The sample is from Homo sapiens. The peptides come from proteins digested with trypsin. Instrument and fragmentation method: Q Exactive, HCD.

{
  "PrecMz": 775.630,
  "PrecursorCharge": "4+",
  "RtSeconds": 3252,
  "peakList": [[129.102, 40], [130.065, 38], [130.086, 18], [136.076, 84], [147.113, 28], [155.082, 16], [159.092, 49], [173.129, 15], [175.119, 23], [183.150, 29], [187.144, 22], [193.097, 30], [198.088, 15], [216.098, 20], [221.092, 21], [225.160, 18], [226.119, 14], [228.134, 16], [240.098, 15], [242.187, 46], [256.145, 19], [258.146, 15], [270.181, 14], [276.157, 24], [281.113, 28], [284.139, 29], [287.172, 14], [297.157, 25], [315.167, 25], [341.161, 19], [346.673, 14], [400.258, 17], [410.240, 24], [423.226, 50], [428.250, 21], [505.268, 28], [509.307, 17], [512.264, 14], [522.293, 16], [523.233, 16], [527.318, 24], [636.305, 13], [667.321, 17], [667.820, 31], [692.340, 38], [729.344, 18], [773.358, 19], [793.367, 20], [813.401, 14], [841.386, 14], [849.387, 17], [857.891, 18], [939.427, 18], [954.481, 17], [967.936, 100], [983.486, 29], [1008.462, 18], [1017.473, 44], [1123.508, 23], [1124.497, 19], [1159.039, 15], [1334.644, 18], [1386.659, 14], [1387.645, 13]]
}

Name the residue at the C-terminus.
Lysine, K.

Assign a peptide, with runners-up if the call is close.
AGSVLVQAGPWVGYEQAN(+0.98)C(+57.02)KGEQFVFEK, probability 95%

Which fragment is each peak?
y1-H2O = 129.102, y1-NH3 = 130.086, imm Y = 136.076, y1 = 147.113, internal-GP = 155.082, imm W = 159.092, internal-GY-CO = 193.097, b3-H2O = 198.088, b3 = 216.098, internal-GY = 221.092, internal-AGP = 226.119, internal-VQ = 228.134, internal-PW-CO = 256.145, y2-H2O = 258.146, y2 = 276.157, internal-PW = 284.139, a4 = 287.172, b4-H2O = 297.157, b4 = 315.167, internal-GPW = 341.161, a5 = 400.258, b5-H2O = 410.240, y3 = 423.226, b5 = 428.250, y4-NH3 = 505.268, b6-H2O = 509.307, y4 = 522.293, b6 = 527.318, y10++ = 636.305, y12++ = 729.344, y13++ = 793.367, y14-NH3++ = 849.387, y14++ = 857.891, y15++ = 939.427, y16++ = 967.936, y8 = 983.486, y17-H2O++ = 1008.462, y17++ = 1017.473, y19++ = 1159.039, y11 = 1386.659

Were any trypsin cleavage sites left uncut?
Cleavage did not occur after K20; the total is 1.

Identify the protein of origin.
Beta-crystallin B2 (CRYBB2, P43320), residues 49 to 76.

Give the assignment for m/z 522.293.
mz=522.293; ion=y4; description=the last 4 residues (VFEK), charge 1+